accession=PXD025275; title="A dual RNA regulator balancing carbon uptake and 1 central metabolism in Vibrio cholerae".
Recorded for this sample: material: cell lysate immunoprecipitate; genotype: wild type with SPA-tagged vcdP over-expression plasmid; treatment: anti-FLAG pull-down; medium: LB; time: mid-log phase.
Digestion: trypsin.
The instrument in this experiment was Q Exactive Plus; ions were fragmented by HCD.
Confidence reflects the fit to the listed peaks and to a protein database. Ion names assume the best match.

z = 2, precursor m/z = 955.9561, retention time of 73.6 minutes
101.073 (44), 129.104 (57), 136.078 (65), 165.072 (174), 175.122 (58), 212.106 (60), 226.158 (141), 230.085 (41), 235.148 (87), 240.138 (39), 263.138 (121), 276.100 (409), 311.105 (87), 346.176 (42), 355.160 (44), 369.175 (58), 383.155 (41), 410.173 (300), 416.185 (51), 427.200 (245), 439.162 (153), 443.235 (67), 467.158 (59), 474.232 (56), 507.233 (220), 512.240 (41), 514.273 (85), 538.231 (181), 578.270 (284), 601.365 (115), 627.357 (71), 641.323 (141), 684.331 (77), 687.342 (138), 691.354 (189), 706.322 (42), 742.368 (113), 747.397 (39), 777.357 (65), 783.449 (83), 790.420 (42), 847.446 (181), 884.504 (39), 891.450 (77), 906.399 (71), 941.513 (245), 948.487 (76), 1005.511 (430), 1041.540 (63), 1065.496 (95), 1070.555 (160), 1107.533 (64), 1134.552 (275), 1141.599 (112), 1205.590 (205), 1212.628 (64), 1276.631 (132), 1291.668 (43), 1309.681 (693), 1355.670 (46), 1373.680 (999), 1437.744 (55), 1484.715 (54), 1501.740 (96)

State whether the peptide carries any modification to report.
Yes. What should be reported: oxidation on M3 and oxidation on M18.

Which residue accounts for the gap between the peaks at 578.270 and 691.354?
They sit 113.084 apart, and that matches leucine or isoleucine (L/I) (residue mass 113.084).

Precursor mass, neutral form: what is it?
1909.898 Da, calculated as (m/z − 1.00728) × 2.

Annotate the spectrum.
ion	m/z
y(5)	507.23
y(6)	578.27
y(7)	691.35
y(8)	790.42
y(9)	847.45
y(10)	948.49
y(11)	1005.51
y(12)	1134.55
y(13)	1205.59
y(14)	1276.63
y(15)	1373.68
y(15) 2+	687.34
y(16)	1501.74
b(2)	263.14
b(3)	410.17
b(4)	538.23
b(6)	706.32
b(7)	777.36
b(8)	906.40
y(5)-CH4SO	443.24
y(6)-CH4SO	514.27
y(7)-CH4SO	627.36
y(9)-CH4SO	783.45
y(11)-CH4SO	941.51
y(12)-CH4SO	1070.56
y(13)-CH4SO	1141.60
y(14)-CH4SO	1212.63
y(15)-CH4SO	1309.68
y(15)-H2O	1355.67
y(16)-CH4SO	1437.74
y(16)-NH3	1484.72
y(16)-H2O 2+	742.37
b(3)-CH4SO	346.18
b(4)-CH4SO	474.23
int M[Oxidation]Q	276.10
int YM[Oxidation]	311.11
int PAAE	369.18
int YM[Oxidation]Q	439.16

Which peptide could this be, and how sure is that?
VYM[Oxidation]QPAAEGTGVIAGGAM[Oxidation]R
Est. probability: 99%

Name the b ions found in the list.
b2, b3, b4, b6, b7 and b8.

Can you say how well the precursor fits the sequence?
The calculated value is m/z 955.9586, and the resulting error is -2.6 ppm.